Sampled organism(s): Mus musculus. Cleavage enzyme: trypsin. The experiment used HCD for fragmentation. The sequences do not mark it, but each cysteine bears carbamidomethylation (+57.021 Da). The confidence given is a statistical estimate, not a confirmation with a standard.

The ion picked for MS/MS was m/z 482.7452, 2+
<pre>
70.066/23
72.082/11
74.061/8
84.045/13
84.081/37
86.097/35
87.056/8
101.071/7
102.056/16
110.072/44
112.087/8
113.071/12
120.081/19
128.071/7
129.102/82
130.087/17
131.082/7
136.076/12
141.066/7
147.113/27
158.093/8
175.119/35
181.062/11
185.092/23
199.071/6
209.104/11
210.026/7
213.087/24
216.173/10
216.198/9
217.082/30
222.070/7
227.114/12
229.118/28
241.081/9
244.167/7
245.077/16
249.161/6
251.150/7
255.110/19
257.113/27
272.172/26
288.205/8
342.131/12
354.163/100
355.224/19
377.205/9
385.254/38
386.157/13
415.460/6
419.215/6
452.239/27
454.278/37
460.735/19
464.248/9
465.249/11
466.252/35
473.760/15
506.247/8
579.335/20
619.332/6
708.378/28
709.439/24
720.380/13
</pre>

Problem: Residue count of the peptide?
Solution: 8 residues.

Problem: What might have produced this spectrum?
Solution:
#1 [Delta:H(2)C(2)]-TEELGHPR | 90%

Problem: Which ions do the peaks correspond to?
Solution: [(70.066, "imm(P)"), (74.061, "imm(T)"), (84.045, "imm(E-H2O)"), (86.097, "imm(L/I)"), (102.056, "imm(E)"), (110.072, "imm(H)"), (112.087, "imm(R-NH3)"), (128.071, "b1"), (158.093, "y1-NH3"), (175.119, "y1"), (229.118, "a2"), (257.113, "b2"), (272.172, "y2"), (386.157, "b3"), (419.215, "y7²⁺"), (466.252, "y4"), (579.335, "y5"), (708.378, "y6")]

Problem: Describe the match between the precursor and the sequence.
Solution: The calculated m/z comes out at 482.7460, for an error of -1.6 ppm.

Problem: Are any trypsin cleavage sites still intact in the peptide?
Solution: Count: 0.

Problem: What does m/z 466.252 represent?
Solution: m/z 466.252: y4, the last 4 residues (GHPR), charge 1+.

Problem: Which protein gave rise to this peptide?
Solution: Inorganic pyrophosphatase 2, mitochondrial (Ppa2, Q91VM9), residues 32 to 39.